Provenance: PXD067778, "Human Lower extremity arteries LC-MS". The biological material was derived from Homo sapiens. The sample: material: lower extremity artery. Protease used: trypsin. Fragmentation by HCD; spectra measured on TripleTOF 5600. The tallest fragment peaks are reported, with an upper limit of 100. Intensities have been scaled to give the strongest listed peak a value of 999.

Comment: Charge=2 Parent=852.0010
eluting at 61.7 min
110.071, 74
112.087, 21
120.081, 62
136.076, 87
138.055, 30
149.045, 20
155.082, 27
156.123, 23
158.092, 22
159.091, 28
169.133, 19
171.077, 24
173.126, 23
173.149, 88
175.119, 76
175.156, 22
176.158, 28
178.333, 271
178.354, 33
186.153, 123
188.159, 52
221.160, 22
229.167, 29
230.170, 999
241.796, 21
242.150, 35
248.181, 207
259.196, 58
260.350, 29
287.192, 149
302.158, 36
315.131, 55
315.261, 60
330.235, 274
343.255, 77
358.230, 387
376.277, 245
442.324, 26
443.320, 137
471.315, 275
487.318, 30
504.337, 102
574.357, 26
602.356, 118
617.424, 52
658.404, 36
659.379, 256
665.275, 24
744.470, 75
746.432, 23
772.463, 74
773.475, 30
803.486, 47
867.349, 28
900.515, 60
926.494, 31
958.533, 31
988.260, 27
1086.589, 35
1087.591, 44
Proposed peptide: (+229.16)-GAIMGIQGEIQK(+229.16), near certain
PTMs: a TMT 6/10/11-plex tag on the N-terminus and a TMT 6/10/11-plex tag on K12
Formula: C69[13C]8H133N17[15N]2O21S
Mass error: +1.2 ppm
Cleavages seen: 10 of 11
Precursor neutral mass: 1701.987 Da
Residues whose order the peaks leave open: G8-E9
Matched peaks: [(376.277, "y1 +K(+229.16)"), (504.337, "y2 +Q"), (617.424, "y3 +I"), (803.486, "y5 +GE"), (287.192, "b1 +(+229.16)-G"), (358.230, "b2 +A"), (471.315, "b3 +I"), (602.356, "b4 +M"), (659.379, "b5 +G"), (772.463, "b6 +I"), (900.515, "b7 +Q"), (1086.589, "b9 +GE"), (259.196, "a1"), (330.235, "a2"), (443.320, "a3"), (574.357, "a4"), (744.470, "a6"), (242.150, "int(IQ)"), (315.131, "int(QGE)"), (230.170, "intact tag"), (1087.591, "b9 isotope")]